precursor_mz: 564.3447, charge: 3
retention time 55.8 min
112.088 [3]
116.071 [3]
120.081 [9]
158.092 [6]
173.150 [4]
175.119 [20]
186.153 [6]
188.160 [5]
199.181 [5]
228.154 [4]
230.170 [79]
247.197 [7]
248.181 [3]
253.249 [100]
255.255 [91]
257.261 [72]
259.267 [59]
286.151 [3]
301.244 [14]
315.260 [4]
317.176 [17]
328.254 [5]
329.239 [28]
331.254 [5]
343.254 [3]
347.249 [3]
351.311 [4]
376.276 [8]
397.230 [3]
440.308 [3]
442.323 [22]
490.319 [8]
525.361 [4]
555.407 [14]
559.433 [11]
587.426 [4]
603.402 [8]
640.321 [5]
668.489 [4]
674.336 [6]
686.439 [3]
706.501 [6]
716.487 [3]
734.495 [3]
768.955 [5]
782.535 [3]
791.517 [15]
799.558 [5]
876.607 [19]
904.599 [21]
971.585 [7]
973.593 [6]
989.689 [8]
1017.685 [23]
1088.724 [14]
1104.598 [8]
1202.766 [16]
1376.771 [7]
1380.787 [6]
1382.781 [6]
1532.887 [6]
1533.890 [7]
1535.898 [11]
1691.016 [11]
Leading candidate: (+229.16)-K(+229.16)FGLLANWQR
Chance of being right: 99%
PTMs: a TMT 6/10/11-plex tag on the N-terminus and a TMT 6/10/11-plex tag on K1
Molecular formula: C74[13C]8H129N19[15N]2O17
Calculated monoisotopic mass: 1690.0084 Da
Mass error: +2.3 ppm
Order not shown by the fragments: W8-Q9
What each peak is: 175.119 [y_1] | 674.336 [y_5] | 1104.598 [y_9] | 587.426 [b_1] | 734.495 [b_2] | 791.517 [b_3] | 904.599 [b_4] | 1017.685 [b_5] | 1088.724 [b_6] | 1202.766 [b_7] | 158.092 [y_1-NH3] | 286.151 [y_2-NH3] | 716.487 [b_2-H2O] | 559.433 [a_1] | 706.501 [a_2] | 876.607 [a_4] | 989.689 [a_5] | 1691.016 [parent] | 112.088 [imm R-NH3] | 120.081 [imm F] | 230.170 [whole tag]

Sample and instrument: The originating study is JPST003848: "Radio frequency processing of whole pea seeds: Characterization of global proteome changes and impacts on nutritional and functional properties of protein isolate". Source species: Lathyrus oleraceus subsp. oleraceus. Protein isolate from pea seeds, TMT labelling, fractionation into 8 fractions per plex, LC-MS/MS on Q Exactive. The protease used was trypsin. The instrument was Q Exactive.